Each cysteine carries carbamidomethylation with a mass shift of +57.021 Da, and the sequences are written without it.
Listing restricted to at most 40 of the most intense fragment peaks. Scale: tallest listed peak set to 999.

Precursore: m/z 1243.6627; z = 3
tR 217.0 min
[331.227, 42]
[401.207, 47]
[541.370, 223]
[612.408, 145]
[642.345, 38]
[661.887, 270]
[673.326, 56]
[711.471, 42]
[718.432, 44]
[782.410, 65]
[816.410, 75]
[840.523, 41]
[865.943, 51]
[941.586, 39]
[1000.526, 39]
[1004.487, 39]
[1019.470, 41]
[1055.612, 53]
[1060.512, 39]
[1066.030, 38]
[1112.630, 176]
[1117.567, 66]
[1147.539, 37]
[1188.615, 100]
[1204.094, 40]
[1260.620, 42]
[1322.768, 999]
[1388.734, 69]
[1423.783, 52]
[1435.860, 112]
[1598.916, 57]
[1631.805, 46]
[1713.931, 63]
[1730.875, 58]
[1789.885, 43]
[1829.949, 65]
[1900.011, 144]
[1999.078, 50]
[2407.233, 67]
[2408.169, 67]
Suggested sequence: TSN[Deamidated]TITKEQLASLGGEVVGEDYLPLGNTEVAPIIAK (confidence 70%); TSNTITKEQ[Deamidated]LASLGGEVVGEDYLPLGNTEVAPIIAK (confidence 10%)
Ions assigned (top candidate): {"y5": 541.370, "y6": 612.408, "y13 2+": 661.887, "y7": 711.471, "y14 2+": 718.432, "b16 2+": 816.410, "y8": 840.523, "b17 2+": 865.943, "b9": 1004.487, "y10": 1055.612, "b21 2+": 1066.030, "y11": 1112.630, "b10": 1117.567, "b22 2+": 1147.539, "b11": 1188.615, "b23 2+": 1204.094, "y13": 1322.768, "b13": 1388.734, "y14": 1435.860, "y15": 1598.916, "b16": 1631.805, "y16": 1713.931, "b17": 1730.875, "b18": 1829.949, "y18": 1900.011, "y19": 1999.078}

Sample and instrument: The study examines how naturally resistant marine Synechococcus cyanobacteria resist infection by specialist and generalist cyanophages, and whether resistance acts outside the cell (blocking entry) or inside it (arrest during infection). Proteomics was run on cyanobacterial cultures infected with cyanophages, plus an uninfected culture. Conditions of this sample: organism: Synechococcus; treatment: cyanophage infection. Proteolytic enzyme: trypsin. MS/MS on Q Exactive, fragmentation by HCD.